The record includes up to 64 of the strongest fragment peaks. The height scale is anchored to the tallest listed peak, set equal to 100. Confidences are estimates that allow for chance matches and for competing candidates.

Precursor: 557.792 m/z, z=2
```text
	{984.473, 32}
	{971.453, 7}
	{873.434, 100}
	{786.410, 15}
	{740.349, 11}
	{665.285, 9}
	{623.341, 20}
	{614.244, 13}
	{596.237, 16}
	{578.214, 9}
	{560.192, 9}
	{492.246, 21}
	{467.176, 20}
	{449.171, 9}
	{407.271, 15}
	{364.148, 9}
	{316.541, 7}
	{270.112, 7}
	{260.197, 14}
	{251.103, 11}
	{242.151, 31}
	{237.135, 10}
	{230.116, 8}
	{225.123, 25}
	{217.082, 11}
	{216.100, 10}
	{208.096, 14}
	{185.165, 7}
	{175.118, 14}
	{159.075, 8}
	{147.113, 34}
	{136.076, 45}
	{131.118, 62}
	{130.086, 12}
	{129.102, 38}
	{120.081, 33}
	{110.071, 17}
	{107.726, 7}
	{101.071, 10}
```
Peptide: LQSYSEFIK [almost certain, 99%]
PTMs: none
Molecular formula: C52H79N11O16
Backbone bonds with an ion: 6 of 8
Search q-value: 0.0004
Source protein: Mitochondrial oxaloacetate transport protein (OAC1, P32332)
Location: 156-164
Taxon: Saccharomyces cerevisiae
Precursor neutral mass: 1113.569 Da
Peak assignments:
y7+ 873.434
immonium Y 136.076
y1-H2O+ 129.102
y1+ 147.113
immonium F 120.081
y8-NH3+ 984.473
b2+ 242.151
b2-NH3+ 225.123
b4+ 492.246
internal-SYSE 467.176
y5+ 623.341
y6+ 786.410
y3+ 407.271
y2+ 260.197
y1-NH3+ 130.086
internal-SE 217.082
internal-SY 251.103
immonium Q 101.071
internal-QS 216.100
internal-SEF 364.148

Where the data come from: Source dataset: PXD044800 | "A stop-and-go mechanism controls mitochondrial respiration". The analysed material came from Saccharomyces cerevisiae. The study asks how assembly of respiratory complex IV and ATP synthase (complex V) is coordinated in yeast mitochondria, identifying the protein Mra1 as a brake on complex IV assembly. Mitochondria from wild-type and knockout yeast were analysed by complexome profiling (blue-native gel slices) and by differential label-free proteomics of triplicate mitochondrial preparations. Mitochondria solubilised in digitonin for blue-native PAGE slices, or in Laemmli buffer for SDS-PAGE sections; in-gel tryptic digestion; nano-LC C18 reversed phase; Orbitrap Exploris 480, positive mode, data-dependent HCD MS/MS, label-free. Enzyme used for proteolysis: trypsin. Spectra were acquired on Orbitrap Exploris 480.